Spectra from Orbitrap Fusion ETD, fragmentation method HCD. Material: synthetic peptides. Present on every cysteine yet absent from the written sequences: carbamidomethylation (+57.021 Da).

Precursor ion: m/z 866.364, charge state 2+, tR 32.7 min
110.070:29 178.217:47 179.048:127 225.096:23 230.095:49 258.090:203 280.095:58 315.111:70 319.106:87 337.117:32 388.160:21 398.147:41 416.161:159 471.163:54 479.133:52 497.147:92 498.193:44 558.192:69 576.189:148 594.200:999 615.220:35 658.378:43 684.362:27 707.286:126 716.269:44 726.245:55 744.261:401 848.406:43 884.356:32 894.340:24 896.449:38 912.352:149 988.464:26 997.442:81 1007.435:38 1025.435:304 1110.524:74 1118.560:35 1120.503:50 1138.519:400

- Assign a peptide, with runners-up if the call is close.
  #1 MDSHSGEPALLPCGTC - 99%

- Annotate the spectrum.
  imm H at 110.070; y(1) at 179.048; int SH at 225.096; int PC-CO at 230.095; int PC at 258.090; y(2) at 280.095; int PCG at 315.111; y(3)-H2O at 319.106; y(3) at 337.117; int PCGT at 416.161; b(4) at 471.163; y(4)-H2O at 479.133; y(4) at 497.147; b(5) at 558.192; y(5)-H2O at 576.189; y(5) at 594.200; b(6) at 615.220; y(6) at 707.286; a(7) at 716.269; b(7)-H2O at 726.245; b(7) at 744.261; a(9) at 884.356; b(9)-H2O at 894.340; b(9) at 912.352; y(9) at 988.464; a(10) at 997.442; b(10)-H2O at 1007.435; b(10) at 1025.435; a(11) at 1110.524; b(11)-H2O at 1120.503; b(11) at 1138.519

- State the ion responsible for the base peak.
  The peak at m/z 594.200 belongs to y(5), i.e. the last 5 residues (PCGTC), charge 1+.